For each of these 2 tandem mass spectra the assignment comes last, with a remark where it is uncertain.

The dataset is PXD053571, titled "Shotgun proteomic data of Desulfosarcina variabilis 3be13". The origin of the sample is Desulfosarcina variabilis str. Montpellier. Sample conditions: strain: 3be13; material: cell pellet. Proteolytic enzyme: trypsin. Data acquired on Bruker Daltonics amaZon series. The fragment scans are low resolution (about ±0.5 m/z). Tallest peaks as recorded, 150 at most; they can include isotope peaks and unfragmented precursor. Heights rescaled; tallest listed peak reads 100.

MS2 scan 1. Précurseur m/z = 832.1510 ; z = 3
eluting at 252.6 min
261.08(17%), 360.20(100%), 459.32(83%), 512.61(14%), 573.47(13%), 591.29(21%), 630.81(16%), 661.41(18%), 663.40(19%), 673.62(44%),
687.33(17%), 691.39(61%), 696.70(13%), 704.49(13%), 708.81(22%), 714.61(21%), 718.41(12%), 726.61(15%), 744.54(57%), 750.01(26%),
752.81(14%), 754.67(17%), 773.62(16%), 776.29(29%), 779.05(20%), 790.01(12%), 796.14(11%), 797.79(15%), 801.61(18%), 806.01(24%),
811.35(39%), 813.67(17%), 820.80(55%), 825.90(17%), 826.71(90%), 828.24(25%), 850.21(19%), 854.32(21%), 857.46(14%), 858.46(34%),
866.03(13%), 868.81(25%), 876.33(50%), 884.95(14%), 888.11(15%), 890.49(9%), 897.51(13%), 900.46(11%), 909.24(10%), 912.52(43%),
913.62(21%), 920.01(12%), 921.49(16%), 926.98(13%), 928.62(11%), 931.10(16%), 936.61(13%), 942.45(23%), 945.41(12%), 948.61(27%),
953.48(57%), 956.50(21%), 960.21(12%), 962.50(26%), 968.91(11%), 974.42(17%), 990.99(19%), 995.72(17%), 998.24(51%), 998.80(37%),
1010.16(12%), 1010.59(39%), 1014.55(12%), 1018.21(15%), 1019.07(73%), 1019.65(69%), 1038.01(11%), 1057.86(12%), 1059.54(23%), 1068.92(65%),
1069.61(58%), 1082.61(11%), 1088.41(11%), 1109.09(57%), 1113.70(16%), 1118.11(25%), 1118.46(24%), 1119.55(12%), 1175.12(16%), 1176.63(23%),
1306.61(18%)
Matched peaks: 261.08: y2, 360.20: y3, 687.33: y6, 825.90: prec-H2O^3, 868.81: b17^2, 942.45: y9 or y18^2, 998.80: y19^2, 1019.65: b10-NH3
Top candidate: TGKPLLIIAEDVDGEALATLIVNK at M+1
Match confidence: 25%
Not ruled out: another sequence or form, probability 75%

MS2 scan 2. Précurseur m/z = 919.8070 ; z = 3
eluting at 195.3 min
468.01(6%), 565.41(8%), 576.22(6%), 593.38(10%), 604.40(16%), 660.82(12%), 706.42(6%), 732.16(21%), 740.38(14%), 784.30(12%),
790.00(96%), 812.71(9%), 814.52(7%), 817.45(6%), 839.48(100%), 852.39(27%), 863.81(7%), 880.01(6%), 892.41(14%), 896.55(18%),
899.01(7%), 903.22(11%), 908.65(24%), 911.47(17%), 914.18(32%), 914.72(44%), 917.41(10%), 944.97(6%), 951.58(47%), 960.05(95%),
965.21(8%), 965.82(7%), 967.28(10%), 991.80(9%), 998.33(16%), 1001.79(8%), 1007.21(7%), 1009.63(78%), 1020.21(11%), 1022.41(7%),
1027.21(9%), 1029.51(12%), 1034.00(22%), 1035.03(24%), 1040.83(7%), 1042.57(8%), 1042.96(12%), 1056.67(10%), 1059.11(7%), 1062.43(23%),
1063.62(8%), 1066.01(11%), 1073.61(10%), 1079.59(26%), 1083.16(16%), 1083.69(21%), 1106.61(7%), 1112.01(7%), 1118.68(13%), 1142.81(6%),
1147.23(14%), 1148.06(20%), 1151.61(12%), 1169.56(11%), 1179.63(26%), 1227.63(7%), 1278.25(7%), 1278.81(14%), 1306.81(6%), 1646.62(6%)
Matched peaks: 593.38: b6, 740.38: b7, 790.00: y15^2, 839.48: b8 or y16^2, 914.18: prec-H2O^3, 960.05: y18^2, 967.28: b9, 1009.63: y19^2, 1035.03: b20^2, 1062.43: b10-H2O, 1063.62: b10-H2O isotope, 1083.16: y20^2, 1118.68: y21^2, 1142.81: b22^2, 1147.23: y22^2, 1151.61: y10, 1179.63: b11, 1278.25: y24^2, 1306.81: y12-NH3
Top candidate: TTDFGAFVQIVPGTDGLVHISQLAN[Deamidated]R
Match confidence: 55%
Not ruled out: TTDFGAFVQIVPGTDGLVHISQ[Deamidated]LANR, probability 30%; another sequence or form, probability 15%
These differ only in where the modification sits.